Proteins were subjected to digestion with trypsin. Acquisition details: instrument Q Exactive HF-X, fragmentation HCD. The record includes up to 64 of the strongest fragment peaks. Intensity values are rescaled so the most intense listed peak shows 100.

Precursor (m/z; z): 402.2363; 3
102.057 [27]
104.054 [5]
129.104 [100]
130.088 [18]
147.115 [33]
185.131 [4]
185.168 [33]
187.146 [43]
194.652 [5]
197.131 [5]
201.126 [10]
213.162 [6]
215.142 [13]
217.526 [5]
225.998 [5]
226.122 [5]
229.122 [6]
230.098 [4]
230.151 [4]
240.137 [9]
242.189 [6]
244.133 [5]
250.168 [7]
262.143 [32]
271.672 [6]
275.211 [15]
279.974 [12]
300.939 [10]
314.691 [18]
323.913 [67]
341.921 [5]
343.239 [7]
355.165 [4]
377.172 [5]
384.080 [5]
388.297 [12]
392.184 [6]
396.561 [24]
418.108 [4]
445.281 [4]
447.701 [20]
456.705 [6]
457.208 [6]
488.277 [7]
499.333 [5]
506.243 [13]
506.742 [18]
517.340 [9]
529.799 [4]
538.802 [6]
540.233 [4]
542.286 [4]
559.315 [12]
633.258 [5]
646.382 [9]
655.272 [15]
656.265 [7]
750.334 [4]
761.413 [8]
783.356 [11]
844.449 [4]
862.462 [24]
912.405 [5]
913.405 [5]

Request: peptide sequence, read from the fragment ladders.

From precursor m/z 402.2363 and charge 3+, the neutral mass comes to 1203.687 Da.

From a start of water plus a proton (19.018), the y ions read from the C-terminal end:
y1 147.115: +128.097 = K
y2 275.211: +128.096 = K
y3 388.297: +113.086 = L/I
y4 517.340: +129.043 = E
y5 646.382: +129.042 = E
y6 761.413: +115.031 = D
y7 862.462: +101.049 = T
Mass difference, last y ion to MH+: 342.23 = residues not identified by this step

With a proton (1.007) as the starting point, the b ladder from the N-terminus reads:
b2 230.151: +229.144 = a gap that fits K + T (order open)
b3 343.239: +113.088 = L/I
b5 559.315: +216.076 = a gap that fits D + T, or E + S (order open)

Together the steps give [229.144 Da]LTDEELKK, with each open stretch written as its mass. Each L may be isoleucine.

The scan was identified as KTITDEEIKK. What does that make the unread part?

229.144 Da is KT, whose residues add up to 229.143.
Total: 1203.671 Da calculated, 1203.687 Da from the precursor.

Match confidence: high
Annotation:
  102.057 imm(E)
  129.104 y1-H2O
  130.088 y1-NH3
  147.115 y1
  194.652 y3²⁺
  230.151 b2
  250.168 y4-H2O²⁺
  275.211 y2
  314.691 y5-H2O²⁺
  343.239 b3
  388.297 y3
  396.561 precursor-NH3³⁺
  488.277 y8²⁺
  499.333 y4-H2O
  517.340 y4
  529.799 b9²⁺
  538.802 y9²⁺
  542.286 b5-NH3
  559.315 b5
  646.382 y5
  761.413 y6
  844.449 y7-H2O
  862.462 y7